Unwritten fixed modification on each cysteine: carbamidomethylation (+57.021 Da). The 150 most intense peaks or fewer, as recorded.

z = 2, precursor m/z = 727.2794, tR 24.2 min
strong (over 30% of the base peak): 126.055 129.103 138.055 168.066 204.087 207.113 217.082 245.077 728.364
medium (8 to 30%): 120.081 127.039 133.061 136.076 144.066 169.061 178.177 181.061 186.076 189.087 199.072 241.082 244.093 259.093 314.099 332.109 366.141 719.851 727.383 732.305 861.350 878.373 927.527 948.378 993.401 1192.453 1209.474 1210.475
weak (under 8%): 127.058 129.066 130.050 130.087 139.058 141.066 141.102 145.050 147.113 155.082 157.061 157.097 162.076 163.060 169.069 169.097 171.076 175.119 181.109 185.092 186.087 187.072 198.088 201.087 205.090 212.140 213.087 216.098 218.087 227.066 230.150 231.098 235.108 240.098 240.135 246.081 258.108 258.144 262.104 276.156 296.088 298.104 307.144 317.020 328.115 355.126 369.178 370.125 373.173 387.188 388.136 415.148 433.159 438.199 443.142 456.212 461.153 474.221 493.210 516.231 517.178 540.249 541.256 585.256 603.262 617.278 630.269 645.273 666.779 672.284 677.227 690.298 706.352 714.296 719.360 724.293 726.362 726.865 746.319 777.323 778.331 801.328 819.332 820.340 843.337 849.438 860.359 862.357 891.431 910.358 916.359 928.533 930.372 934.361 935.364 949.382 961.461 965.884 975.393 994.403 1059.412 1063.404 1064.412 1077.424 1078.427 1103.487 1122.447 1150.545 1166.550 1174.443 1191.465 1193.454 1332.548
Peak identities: 133.061 (y2 +GG); 262.104 (y3 +E); 777.323 (y7); 878.373 (y8 +T); 993.401 (y9 +D); 1122.447 (y10 +E); 1209.474 (y11 +S); 245.077 (b2 +DE); 332.109 (b3 +S); 461.153 (b4 +E); 677.227 (b6 +DT); 934.361 (b8 +KE); 1063.404 (b9 +E); 1192.453 (b10 +E); 244.093 (y3-H2O); 860.359 (y8-H2O); 861.350 (y8-NH3); 975.393 (y9-H2O); 1191.465 (y11-H2O); 227.066 (b2-H2O); 314.099 (b3-H2O); 443.142 (b4-H2O); 916.359 (b8-H2O); 1174.443 (b10-H2O); 217.082 (a2); 433.159 (a4); 369.178 (KEE-H2O internal); 370.125 (EEE-H2O internal); 387.188 (KEE internal); 388.136 (EEE internal); 474.221 (EDTK internal); 516.231 (KEEE internal); 517.178 (EEEE internal); 218.087 (a2 M+1); 246.081 (b2 M+1); 778.331 (y7 M+1); 862.357 (y8-NH3 M+1); 935.364 (b8 M+1); 994.403 (y9 M+1); 1064.412 (b9 M+1); 1193.454 (b10 M+1); 1210.475 (y11 M+1)
Top hit: DESEDTKEEEEGG (confidence 99%)
Modifications: none
Calculated monoisotopic mass: 1452.5376 Da
Precursor error: +4.6 ppm
Intensity explained: 28%
Bond coverage: 9 of 12
Protein match: Neurofilament light polypeptide (Nefl, P08551)
Protein's organism: Mus musculus
Specificity: one end was not made by the enzyme
Order not fixed by the main ion series: D1-E2, K7-E8

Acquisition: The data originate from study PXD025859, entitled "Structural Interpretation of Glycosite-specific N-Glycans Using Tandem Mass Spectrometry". Sample details: organism: Mus musculus; material: brain; treatment: sialidase. Peptides were produced with trypsin as the protease. Instrument: Orbitrap Fusion Lumos (fragmentation by HCD).